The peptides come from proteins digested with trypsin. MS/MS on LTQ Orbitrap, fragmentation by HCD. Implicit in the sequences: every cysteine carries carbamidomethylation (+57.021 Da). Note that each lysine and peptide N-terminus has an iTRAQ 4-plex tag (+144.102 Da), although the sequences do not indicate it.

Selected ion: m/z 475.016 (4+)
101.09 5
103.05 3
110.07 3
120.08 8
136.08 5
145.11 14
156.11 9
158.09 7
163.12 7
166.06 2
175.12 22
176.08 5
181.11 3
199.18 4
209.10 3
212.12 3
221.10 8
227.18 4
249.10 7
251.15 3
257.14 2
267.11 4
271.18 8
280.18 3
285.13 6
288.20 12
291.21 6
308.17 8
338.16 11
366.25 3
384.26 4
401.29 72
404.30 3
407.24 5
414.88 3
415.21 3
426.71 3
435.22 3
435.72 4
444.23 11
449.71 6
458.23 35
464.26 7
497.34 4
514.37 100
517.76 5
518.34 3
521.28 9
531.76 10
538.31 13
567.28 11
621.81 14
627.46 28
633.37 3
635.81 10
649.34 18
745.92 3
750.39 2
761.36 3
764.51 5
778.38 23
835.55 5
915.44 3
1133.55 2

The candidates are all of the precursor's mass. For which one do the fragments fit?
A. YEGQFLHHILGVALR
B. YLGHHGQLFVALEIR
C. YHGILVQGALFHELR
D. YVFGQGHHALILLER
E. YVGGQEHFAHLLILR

Option E. Matched b and y ions per candidate: 3 for A, 3 for B, 3 for C, 4 for D and 20 for E.

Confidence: 0.99
Peak annotations:
- 110.07: imm(H)
- 120.08: imm(F)
- 136.08: imm(Y)
- 145.11: whole tag
- 158.09: y1-NH3
- 175.12: y1
- 181.11: internal AH-CO
- 199.18: internal LL-CO
- 209.10: internal AH
- 227.18: internal LL
- 249.10: internal EH-H2O
- 251.15: internal HL
- 257.14: internal HF-CO
- 267.11: internal EH
- 271.18: y2-NH3
- 280.18: a1
- 285.13: internal HF
- 288.20: y2
- 308.17: b1
- 384.26: y3-NH3
- 401.29: y3
- 407.24: b2
- 449.71: b7-NH3^2
- 458.23: b7^2
- 464.26: b3
- 497.34: y4-NH3
- 514.37: y4
- 521.28: b4
- 531.76: b8^2
- 567.28: b9^2
- 627.46: y5
- 635.81: b10^2
- 649.34: b5
- 745.92: y13^2
- 750.39: a6
- 761.36: b6-NH3
- 764.51: y6
- 778.38: b6
- 835.55: y7
- 915.44: b7
- 1133.55: b9